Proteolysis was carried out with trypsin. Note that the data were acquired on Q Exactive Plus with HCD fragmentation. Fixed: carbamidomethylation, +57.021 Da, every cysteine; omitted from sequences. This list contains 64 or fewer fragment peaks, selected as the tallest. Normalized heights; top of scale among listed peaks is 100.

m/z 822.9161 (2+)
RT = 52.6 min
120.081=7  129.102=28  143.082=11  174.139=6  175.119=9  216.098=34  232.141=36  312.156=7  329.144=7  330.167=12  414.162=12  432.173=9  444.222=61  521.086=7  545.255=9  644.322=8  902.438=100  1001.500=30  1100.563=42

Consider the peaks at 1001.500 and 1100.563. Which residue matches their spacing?
With a residue mass of 99.068, valine (V) matches the gap of 99.063.

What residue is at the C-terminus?
Arginine [R].

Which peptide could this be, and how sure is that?
SQSEIVVPVFDPDGR - high

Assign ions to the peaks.
- y8, 902.438
- y4, 444.222
- y10, 1100.563
- y2, 232.141
- b2, 216.098
- y9, 1001.500
- b4-H2O, 414.162
- internal SEI, 330.167
- b5, 545.255
- b4, 432.173
- y1, 175.119
- b6, 644.322
- internal SEI-H2O, 312.156
- imm F, 120.081

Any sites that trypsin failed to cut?
Missed sites: 0.

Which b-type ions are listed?
b2, b4, b5 and b6.

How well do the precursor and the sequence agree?
By calculation the m/z is 822.9150, which means an error of +1.3 ppm.

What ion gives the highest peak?
m/z 902.438 is identified as y8, representing the last 8 residues (PVFDPDGR), charge 1+.